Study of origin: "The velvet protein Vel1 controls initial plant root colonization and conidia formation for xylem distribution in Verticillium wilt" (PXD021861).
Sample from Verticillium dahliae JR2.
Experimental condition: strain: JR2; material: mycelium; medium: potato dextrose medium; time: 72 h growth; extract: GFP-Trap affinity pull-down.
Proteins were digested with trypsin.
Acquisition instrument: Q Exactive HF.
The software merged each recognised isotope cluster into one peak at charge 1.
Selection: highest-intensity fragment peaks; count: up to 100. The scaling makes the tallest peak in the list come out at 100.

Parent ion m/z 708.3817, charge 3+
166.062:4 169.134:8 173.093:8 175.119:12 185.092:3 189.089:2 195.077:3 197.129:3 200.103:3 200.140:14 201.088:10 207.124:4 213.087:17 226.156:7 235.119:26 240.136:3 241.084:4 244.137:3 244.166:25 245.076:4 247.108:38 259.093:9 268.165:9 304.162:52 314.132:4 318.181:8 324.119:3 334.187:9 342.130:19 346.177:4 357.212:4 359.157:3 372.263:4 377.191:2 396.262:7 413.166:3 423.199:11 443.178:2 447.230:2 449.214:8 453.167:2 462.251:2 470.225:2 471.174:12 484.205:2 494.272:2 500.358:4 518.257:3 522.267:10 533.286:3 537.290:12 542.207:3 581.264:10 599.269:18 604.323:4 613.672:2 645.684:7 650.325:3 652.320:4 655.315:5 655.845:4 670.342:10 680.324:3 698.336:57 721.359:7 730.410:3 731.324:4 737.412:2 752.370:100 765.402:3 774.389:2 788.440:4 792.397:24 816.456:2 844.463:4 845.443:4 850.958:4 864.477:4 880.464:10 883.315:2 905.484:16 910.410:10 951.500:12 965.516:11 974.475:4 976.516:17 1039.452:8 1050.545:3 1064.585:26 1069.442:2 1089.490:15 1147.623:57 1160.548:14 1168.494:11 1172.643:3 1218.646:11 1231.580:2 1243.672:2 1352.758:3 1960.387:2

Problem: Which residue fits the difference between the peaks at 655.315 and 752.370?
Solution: Gap: 97.055 | Match: proline (P) | Residue mass: 97.053

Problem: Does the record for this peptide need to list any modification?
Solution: No, there is none to report.

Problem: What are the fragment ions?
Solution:
y1 +R: 175.119
y2 +E: 304.162
y4 +VD: 518.257
y5 +H: 655.315
y6 +P: 752.370
y7 +K: 880.464
y8 +A: 951.500
y10 +PV: 1147.623
y14²⁺: 737.412
b2 +TS: 189.089
b4 +PH: 423.199
b5 +V: 522.267
b6 +Q: 650.325
b7 +A: 721.359
b8 +A: 792.397
b9 +I: 905.484
b10 +A: 976.516
b11²⁺ +P: 537.290
b12 +V: 1172.643
b13 +A: 1243.672
b8-H2O: 774.389
b17-NH3²⁺: 844.463
a5: 494.272
internal-APV: 268.165
internal-PHV: 334.187
internal-PVAK: 396.262
internal-PHVD: 449.214
internal-PHVQA: 533.286
internal-PHVQAA: 604.323

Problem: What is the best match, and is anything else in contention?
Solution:
* TSPHVQAAIAPVAKPHVDER (firm)

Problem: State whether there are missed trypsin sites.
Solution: Missed sites: 0.